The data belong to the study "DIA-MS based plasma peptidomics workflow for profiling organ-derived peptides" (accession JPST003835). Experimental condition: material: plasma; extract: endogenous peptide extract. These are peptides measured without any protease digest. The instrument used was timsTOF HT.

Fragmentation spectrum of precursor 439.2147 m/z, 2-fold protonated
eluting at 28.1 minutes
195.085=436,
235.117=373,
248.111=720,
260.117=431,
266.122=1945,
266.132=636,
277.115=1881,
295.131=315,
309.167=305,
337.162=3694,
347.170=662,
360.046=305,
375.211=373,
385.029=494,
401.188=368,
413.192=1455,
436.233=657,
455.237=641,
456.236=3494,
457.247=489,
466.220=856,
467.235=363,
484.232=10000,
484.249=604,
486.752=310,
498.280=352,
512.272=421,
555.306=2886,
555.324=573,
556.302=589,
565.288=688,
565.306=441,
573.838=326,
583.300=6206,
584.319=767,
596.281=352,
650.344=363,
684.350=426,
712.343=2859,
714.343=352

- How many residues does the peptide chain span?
  Number of residues: 8.

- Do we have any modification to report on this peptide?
  Negative.

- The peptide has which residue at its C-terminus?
  F (phenylalanine).

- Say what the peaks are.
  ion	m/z
y2	295.131
b2	195.085
b3	266.122
b4	337.162
b5	484.232
b6	583.300
b7	712.343
y2-H2O	277.115
b3-H2O	248.111
b5-H2O	466.220
b6-H2O	565.288
a4	309.167
a5	456.236
a6	555.306
a7	684.350
internal GAAF	347.170

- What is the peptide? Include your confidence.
  HGAAFVEF
Assignment confidence: confident

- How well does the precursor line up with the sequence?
  Compared with the calculated m/z (439.2138), the error amounts to +2.1 ppm.